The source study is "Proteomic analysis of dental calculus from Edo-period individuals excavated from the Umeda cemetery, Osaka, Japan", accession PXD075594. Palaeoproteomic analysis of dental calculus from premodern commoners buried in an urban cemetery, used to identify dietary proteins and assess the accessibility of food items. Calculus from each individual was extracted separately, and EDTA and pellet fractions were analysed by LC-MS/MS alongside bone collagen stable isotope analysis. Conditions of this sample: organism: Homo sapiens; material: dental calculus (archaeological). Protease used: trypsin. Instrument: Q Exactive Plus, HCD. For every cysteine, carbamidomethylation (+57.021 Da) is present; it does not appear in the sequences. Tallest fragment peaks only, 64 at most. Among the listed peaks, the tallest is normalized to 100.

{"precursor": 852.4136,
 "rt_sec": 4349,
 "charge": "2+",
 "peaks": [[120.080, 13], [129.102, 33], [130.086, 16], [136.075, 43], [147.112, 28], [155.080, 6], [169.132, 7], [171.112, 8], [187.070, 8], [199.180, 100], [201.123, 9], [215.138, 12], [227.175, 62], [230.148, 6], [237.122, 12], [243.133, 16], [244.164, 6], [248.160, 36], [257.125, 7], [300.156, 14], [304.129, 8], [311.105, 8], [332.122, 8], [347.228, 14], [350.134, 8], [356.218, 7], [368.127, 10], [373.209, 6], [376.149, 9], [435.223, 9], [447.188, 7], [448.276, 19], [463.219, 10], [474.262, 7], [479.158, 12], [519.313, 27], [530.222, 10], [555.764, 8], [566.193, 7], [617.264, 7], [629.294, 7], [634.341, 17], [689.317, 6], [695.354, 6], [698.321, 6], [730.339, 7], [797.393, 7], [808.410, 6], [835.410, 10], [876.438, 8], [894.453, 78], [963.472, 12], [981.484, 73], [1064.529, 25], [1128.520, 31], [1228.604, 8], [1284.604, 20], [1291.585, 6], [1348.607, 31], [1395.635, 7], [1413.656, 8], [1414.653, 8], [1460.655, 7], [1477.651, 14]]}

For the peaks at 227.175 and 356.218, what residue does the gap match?
The two peaks differ by 129.043; this matches glutamate (E), residue mass 129.043.

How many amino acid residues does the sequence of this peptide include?
It contains 15 residues.

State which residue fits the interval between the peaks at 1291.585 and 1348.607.
The peaks are 57.022 apart, matching glycine (G) with residue mass 57.021.

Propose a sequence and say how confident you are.
ILEGYM[Oxidation]SPYDATVTK
Reliability: almost certain

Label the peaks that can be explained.
| m/z | ion |
|---|---|
| 129.102 | y1-H2O |
| 130.086 | y1-NH3 |
| 136.075 | imm Y |
| 147.112 | y1 |
| 187.070 | int(EG) |
| 199.180 | a2 |
| 201.123 | int(TV) |
| 215.138 | int(LE-CO) |
| 227.175 | b2 |
| 230.148 | y2-H2O |
| 243.133 | int(LE) |
| 248.160 | y2 |
| 300.156 | int(LEG) |
| 311.105 | int(YM[Oxidation]) |
| 332.122 | int(EGY-H2O) |
| 347.228 | y3 |
| 350.134 | int(EGY) |
| 356.218 | b3 |
| 368.127 | int(GYM[Oxidation]) |
| 373.209 | int(ATVT) |
| 376.149 | int(PYD) |
| 447.188 | int(PYDA) |
| 448.276 | y4 |
| 463.219 | int(LEGY) |
| 519.313 | y5 |
| 555.764 | y10-H2O 2+ |
| 634.341 | y6 |
| 876.438 | y8-H2O |
| 894.453 | y8 |
| 963.472 | y9-H2O |
| 981.484 | y9 |
| 1064.529 | y10-CH4SO |
| 1128.520 | y10 |
| 1284.604 | y12-CH4SO |
| 1291.585 | y11 |
| 1348.607 | y12 |
| 1413.656 | y13-CH4SO |
| 1414.653 | y13-CH4SO isotope |
| 1477.651 | y13 |

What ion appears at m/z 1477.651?
The identity of the m/z 1477.651 peak is y13: the last 13 residues (EGYMSPYDATVTK), charge 1+.